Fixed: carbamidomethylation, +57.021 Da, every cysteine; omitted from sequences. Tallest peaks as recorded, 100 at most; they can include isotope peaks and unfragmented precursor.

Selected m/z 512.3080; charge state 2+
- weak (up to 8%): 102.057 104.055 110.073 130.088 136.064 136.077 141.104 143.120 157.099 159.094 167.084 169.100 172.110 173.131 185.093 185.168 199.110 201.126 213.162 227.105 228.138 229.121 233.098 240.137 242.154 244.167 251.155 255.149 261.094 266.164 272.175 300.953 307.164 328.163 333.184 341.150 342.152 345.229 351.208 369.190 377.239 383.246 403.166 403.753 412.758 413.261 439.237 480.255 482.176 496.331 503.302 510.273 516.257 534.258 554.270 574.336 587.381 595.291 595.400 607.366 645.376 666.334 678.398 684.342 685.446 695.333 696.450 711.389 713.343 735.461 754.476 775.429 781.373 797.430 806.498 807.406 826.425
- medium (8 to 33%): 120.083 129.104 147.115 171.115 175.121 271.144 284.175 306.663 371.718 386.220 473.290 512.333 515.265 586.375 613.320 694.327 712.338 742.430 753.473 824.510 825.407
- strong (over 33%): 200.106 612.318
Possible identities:
1. [+43.0058]-GVAGTVLVHK (0.80)
Marked peaks: imm. H at 110.073, y1-H2O at 129.104, y1-NH3 at 130.088, y1 at 147.115, a2 at 172.110, b2 at 200.106, internal VAG at 228.138, y2-H2O at 266.164, b3 at 271.144, y2 at 284.175, b4 at 328.163, y7^2 at 377.239, y3 at 383.246, y8-H2O^2 at 403.753, y8^2 at 412.758, y8^2 13C at 413.261, y4 at 496.331, parent-H2O^2 at 503.302, b6-H2O at 510.273, y5 at 595.400, y6 at 696.450, y7-H2O at 735.461, y7 at 753.473, y7 13C at 754.476, y8-H2O at 806.498, y8 at 824.510

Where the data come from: Conditions of this sample: material: bacterial cells; medium: meat simulation medium; time: exponential growth phase. Protease: trypsin. Data were collected with HCD fragmentation on Q Exactive HF-X.